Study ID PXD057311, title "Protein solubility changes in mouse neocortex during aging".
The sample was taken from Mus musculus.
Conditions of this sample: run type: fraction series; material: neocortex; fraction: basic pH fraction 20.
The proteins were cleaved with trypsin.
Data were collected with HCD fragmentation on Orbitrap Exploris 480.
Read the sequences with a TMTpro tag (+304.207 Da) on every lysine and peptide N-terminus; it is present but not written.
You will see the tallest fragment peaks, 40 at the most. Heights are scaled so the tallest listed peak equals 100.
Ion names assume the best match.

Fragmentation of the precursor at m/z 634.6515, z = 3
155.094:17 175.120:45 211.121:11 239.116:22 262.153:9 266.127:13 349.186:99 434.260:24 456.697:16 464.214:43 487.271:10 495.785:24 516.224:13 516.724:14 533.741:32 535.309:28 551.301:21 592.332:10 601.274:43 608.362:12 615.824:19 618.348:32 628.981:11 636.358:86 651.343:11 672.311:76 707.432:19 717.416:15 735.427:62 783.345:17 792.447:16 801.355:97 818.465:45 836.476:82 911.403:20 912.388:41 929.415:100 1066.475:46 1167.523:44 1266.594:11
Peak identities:
| m/z | ion |
|---|---|
| 175.120 | y1+ |
| 262.153 | y2+ |
| 349.186 | y3+ |
| 464.214 | y4+ |
| 601.274 | y5+ |
| 672.311 | y6+ |
| 801.355 | y7+ |
| 929.415 | y8+ |
| 1066.475 | y9+ |
| 533.741 | y9++ |
| 1167.523 | y10+ |
| 1266.594 | y11+ |
| 434.260 | b1+ |
| 535.309 | b2+ |
| 636.358 | b3+ |
| 735.427 | b4+ |
| 836.476 | b5+ |
| 487.271 | b6++ |
| 551.301 | b7++ |
| 615.824 | b8++ |
| 651.343 | b9++ |
| 783.345 | y7-H2O+ |
| 911.403 | y8-H2O+ |
| 912.388 | y8-NH3+ |
| 456.697 | y8-NH3++ |
| 618.348 | b3-H2O+ |
| 717.416 | b4-H2O+ |
| 818.465 | b5-H2O+ |
| 608.362 | a3+ |
| 707.432 | a4+ |
| 628.981 | parent-NH3+++ |
| 211.121 | int(TH-CO) |
| 239.116 | int(TH) |
| 266.127 | int(HQ) |
ID: ETTVTHQEAHDSSR (99%)
Calculated monoisotopic mass: 1900.9200 Da
Cleavages seen: 13 of 13
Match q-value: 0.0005
From protein: HCLS1-associated protein X-1 (Hax1, O35387)
Species: Mus musculus